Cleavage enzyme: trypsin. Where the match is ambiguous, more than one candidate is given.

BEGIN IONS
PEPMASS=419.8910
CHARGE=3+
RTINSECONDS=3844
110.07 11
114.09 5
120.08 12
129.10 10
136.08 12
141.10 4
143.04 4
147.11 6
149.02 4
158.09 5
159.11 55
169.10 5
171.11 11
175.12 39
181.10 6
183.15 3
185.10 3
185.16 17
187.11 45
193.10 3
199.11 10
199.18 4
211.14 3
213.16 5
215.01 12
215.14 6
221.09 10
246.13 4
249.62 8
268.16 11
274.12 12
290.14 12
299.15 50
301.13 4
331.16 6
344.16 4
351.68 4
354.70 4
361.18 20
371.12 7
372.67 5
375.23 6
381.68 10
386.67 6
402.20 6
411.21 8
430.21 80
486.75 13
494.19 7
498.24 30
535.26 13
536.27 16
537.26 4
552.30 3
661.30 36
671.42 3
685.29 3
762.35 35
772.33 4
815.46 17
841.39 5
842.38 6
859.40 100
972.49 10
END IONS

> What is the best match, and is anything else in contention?
VSVLPTYHGER [99%]

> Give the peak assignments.
175.12 y1 +R, 361.18 y3 +GE, 181.10 y3++, 498.24 y4 +H, 249.62 y4++, 661.30 y5 +Y, 331.16 y5++, 762.35 y6 +T, 381.68 y6++, 859.40 y7 +P, 430.21 y7++, 972.49 y8 +L, 486.75 y8++, 187.11 b2 +VS, 158.09 y1-NH3, 344.16 y3-NH3, 372.67 y6-H2O++, 841.39 y7-H2O, 842.38 y7-NH3, 169.10 b2-H2O, 268.16 b3-H2O, 159.11 a2, 171.11 internal-PT-CO, 183.15 internal-LP-CO, 185.16 internal-VL-CO, 199.11 internal-PT, 211.14 internal-LP, 213.16 internal-VL, 301.13 internal-YH, 685.29 internal-PTYHGE, 110.07 Imm-H, 136.08 Imm-Y